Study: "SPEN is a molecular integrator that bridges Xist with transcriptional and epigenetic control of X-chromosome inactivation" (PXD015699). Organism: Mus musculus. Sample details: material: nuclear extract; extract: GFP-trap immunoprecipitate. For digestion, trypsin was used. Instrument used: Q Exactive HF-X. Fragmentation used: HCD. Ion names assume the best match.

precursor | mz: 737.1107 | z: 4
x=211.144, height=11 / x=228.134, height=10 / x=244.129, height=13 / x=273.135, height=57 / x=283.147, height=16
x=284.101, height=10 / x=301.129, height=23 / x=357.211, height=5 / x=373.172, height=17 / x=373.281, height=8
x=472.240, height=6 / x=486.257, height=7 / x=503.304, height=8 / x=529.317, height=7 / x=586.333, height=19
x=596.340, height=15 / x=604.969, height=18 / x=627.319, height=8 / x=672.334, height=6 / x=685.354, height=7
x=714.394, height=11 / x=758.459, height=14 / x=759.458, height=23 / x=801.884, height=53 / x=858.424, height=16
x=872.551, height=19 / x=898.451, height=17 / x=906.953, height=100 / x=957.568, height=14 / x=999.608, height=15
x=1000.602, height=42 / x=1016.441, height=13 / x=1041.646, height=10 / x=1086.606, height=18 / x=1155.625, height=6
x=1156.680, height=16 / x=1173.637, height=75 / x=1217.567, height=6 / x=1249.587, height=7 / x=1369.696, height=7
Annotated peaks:
y5: 596.340
y11^2: 627.319
y14^2 +GEY: 801.884
y15^2 +I: 858.424
y16^2 +P: 906.953
y16^3: 604.969
b3 +SGV: 244.129
b4 +L: 357.211
b5 +E: 486.257
b6 +W: 672.334
b10-H2O: 1016.441
Sequences that fit:
- SGVLEWCTGTVPIGEYLVNSEDGAHRR, 90%
Modified residues: none
Chemical formula: C127H197N37O42S
Share of listed intensity explained: 34%
Cleavages seen: 9 of 26
Protein match: Serine-protein kinase ATM (Atm, Q62388)
Neutral mass: 2944.414 Da
Order not fixed by the main ion series: S1-V3, C7-V11, G14-Y16, L17-D22, G23-R27